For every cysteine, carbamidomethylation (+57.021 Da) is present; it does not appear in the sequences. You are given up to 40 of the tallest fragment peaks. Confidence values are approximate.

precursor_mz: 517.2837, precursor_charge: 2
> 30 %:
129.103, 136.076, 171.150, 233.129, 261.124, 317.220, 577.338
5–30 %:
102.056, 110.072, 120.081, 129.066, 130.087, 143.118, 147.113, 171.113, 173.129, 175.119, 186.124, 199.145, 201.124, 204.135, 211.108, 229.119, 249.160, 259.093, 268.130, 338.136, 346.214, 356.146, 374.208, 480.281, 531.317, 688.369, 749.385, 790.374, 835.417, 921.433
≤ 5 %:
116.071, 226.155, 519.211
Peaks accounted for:
m/z 147.113: y1 +K
m/z 204.135: y2 +G
m/z 317.220: y3 +I
m/z 480.281: y4 +Y
m/z 577.338: y5 +P
m/z 835.417: y7 +EE
m/z 199.145: b2 +VV
m/z 129.103: y1-H2O
m/z 130.087: y1-NH3
m/z 186.124: y2-H2O
m/z 688.369: y6-H2O
m/z 171.150: a2
m/z 143.118: internal IG-CO
m/z 171.113: internal IG
m/z 201.124: internal VE-CO
m/z 211.108: internal VE-H2O
m/z 229.119: internal VE
m/z 233.129: internal PY-CO
m/z 259.093: internal EE
m/z 261.124: internal PY
m/z 338.136: internal EEP-H2O
m/z 356.146: internal EEP
m/z 374.208: internal PYI
m/z 519.211: internal EEPY
m/z 102.056: imm. E
m/z 136.076: imm. Y
Possible sequences:
1) VVEEPYIGK (prob. 0.99)
Mods: none | Monoisotopic mass: 1032.5492 Da | Bond coverage: 6 of 8 | Neutral mass: 1032.553 Da

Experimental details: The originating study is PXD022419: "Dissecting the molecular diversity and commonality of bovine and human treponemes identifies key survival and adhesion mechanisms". Recorded for this sample: material: cell pellet. The proteins underwent trypsin digestion. Source instrument: Q Exactive.